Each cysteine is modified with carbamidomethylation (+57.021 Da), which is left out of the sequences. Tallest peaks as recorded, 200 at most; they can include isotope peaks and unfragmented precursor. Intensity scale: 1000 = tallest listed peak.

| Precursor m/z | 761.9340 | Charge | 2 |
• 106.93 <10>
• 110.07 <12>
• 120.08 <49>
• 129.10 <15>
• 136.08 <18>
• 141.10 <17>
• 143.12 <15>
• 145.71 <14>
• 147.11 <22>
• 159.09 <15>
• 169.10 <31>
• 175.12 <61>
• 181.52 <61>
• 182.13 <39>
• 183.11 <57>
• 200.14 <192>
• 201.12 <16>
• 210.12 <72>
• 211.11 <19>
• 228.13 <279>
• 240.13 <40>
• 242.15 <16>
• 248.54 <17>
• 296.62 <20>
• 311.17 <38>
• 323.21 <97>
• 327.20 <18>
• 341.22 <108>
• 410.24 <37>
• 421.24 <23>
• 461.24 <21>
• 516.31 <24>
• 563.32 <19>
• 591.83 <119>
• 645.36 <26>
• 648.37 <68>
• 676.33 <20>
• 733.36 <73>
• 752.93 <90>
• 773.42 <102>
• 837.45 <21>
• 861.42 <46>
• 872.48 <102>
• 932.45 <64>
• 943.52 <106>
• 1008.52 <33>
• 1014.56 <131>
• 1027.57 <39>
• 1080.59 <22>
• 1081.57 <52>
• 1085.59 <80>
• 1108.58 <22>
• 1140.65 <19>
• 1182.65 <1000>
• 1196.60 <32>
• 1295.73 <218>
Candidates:
* QVLPAAAVQELLDR: 0.99
Modified residues: none
Precursor error: +1.3 ppm
Taxon: Toxoplasma gondii
Neutral mass: 1521.853 Da
Order not fixed by the main ion series: Q1-V2, L11-D13
Annotated peaks: 141.10 [internal PA-CO], 169.10 [internal PA], 175.12 [y1], 200.14 [a2], 210.12 [b2-H2O], 211.11 [b2-NH3], 228.13 [b2], 240.13 [internal PAA], 242.15 [internal AAV], 311.17 [internal PAAA], 323.21 [b3-H2O], 341.22 [b3], 410.24 [internal PAAAV], 421.24 [b4-NH3], 516.31 [y4], 563.32 [b6-NH3], 591.83 [y11 2+], 645.36 [y5], 648.37 [y12 2+], 752.93 [prec-H2O 2+], 773.42 [y6], 872.48 [y7], 943.52 [y8], 1014.56 [y9], 1085.59 [y10], 1182.65 [y11], 1295.73 [y12]

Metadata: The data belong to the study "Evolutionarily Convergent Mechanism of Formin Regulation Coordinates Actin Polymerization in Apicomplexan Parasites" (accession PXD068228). The specimen is from Toxoplasma gondii ME49. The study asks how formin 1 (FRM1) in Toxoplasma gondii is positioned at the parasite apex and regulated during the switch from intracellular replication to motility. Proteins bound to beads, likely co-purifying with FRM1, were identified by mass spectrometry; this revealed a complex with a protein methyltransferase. Experimental condition: strain: ME49; extract: in-gel tryptic digest. Protease: trypsin. Spectra from Orbitrap Eclipse.